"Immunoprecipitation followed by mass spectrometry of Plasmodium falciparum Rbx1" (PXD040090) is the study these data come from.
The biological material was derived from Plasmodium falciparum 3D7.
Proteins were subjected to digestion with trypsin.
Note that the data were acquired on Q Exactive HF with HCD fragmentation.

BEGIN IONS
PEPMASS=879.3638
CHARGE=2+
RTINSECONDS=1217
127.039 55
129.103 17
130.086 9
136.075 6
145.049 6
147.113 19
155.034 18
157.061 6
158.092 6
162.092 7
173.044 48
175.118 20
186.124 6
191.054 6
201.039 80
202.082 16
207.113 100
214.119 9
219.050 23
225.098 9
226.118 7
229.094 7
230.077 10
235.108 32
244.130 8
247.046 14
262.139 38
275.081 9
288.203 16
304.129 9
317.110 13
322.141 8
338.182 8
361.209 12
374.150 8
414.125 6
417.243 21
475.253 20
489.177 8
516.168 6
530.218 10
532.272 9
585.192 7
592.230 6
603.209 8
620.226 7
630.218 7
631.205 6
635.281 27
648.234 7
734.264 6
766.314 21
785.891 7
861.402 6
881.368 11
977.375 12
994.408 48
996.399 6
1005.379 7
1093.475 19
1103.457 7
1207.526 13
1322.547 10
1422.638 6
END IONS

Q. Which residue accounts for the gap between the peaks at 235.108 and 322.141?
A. Delta = 87.033; match: serine (S) (residue mass 87.032).

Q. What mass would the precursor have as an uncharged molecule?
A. Applying (m/z − 1.00728) × 2 yields 1756.713 Da.

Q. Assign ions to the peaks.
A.
* 147.113 = y1 +K
* 262.139 = y2 +D
* 361.209 = y3 +V
* 475.253 = y4 +N
* 635.281 = y5 +C(cam)
* 994.408 = y8 +NNM
* 1093.475 = y9 +V
* 1207.526 = y10 +N
* 1322.547 = y11 +D
* 235.108 = b2 +SF
* 322.141 = b3 +S
* 129.103 = y1-H2O
* 130.086 = y1-NH3
* 244.130 = y2-H2O
* 977.375 = y8-NH3
* 304.129 = b3-H2O
* 207.113 = a2
* 186.124 = int. NV-CO
* 202.082 = int. SN
* 214.119 = int. NV
* 229.094 = int. NN
* 230.077 = int. ND
* 275.081 = int. C(cam)N
* 317.110 = int. SND
* 374.150 = int. C(cam)NV
* 489.177 = int. C(cam)NVD

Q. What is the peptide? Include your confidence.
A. SFSNDNVNNMC(cam)NVDK
P(correct): 99%
Runners-up: n/a

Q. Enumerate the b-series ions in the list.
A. b2 and b3.

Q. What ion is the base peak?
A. m/z 207.113 is due to a2, that is, the first 2 residues (SF), charge 1+, minus CO.

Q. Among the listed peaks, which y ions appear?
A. y1, y2, y3, y4, y5, y8, y9, y10 and y11.

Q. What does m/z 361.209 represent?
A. The signal at m/z 361.209 is annotated y3: the last 3 residues (VDK), charge 1+.